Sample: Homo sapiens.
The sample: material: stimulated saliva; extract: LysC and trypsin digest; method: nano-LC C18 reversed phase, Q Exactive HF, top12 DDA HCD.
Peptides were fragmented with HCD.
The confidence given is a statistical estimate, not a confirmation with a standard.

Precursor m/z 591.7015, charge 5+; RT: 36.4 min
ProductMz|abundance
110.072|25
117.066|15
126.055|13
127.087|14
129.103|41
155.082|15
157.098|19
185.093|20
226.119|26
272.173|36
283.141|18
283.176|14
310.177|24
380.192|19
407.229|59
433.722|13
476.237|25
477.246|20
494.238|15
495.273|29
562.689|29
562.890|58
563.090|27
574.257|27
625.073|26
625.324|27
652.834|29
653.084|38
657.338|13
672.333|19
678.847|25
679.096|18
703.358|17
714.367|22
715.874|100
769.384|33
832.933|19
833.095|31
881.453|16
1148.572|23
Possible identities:
- GSPSQGGNKPQGPPPHPGKPQGPPPQEGNK selected as M+1 [fairly high, 90%]
PTMs: none | Formula: C127H197N41O41 | Share of listed intensity explained: 51% | Bonds covered: 10 of 29 | Precursor neutral mass: 2953.471 Da (M+1 peak) | Order taken from the database: G1-S2, P3-Q5, G6-K9, P10-P13, P15-H16, P17-K19, P20-G22, P25-K30
Peak labels: 110.072 [H immonium], 117.066 [a2], 129.103 [y1-18], 283.141 [internal-PQG], 283.176 [internal-PGK], 380.192 [internal-PQGP], 433.722 [y8^2], 477.246 [internal-PQGPP], 562.689 [y28^5], 562.890 [y28^5 isotope], 563.090 [y28^5 2nd isotope], 672.333 [y6], 714.367 [y21^3], 715.874 [y14^2], 769.384 [y7], 832.933 [y16^2], 833.095 [y25^3], 881.453 [y17^2], 1148.572 [y11]